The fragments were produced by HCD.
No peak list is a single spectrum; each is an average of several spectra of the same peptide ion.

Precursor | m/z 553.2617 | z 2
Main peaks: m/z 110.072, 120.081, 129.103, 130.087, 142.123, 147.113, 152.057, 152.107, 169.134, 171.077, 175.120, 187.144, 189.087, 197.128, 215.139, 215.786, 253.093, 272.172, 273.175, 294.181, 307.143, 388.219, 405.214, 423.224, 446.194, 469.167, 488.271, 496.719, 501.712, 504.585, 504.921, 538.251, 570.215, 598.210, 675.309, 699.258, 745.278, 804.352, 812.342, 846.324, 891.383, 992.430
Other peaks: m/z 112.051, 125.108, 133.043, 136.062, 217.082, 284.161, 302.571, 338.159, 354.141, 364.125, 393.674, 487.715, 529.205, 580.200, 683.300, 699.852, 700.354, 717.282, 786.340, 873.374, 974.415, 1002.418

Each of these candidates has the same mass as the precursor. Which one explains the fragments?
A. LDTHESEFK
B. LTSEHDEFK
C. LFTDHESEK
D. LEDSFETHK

Best fit: B
Compare the matched b and y ions: 7 for A, 14 for B, 3 for C and 4 for D.

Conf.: high, 99%
Ion assignments:
mz,ion
147.113,y1
294.181,y2
423.224,y3
538.251,y4
675.309,y5
338.159,y5^2
804.352,y6
891.383,y7
446.194,y7^2
992.430,y8
496.719,y8^2
215.139,b2
683.300,b6
812.342,b7
129.103,y1-H2O
130.087,y1-NH3
405.214,y3-H2O
786.340,y6-H2O
393.674,y6-H2O^2
873.374,y7-H2O
974.415,y8-H2O
487.715,y8-H2O^2
197.128,b2-H2O
284.161,b3-H2O
187.144,a2
171.077,int. TS-H2O
189.087,int. TS
217.082,int. SE
253.093,int. HD
354.141,int. SEH
469.167,int. SEHD
529.205,int. HDEF
110.072,imm(H)
120.081,imm(F)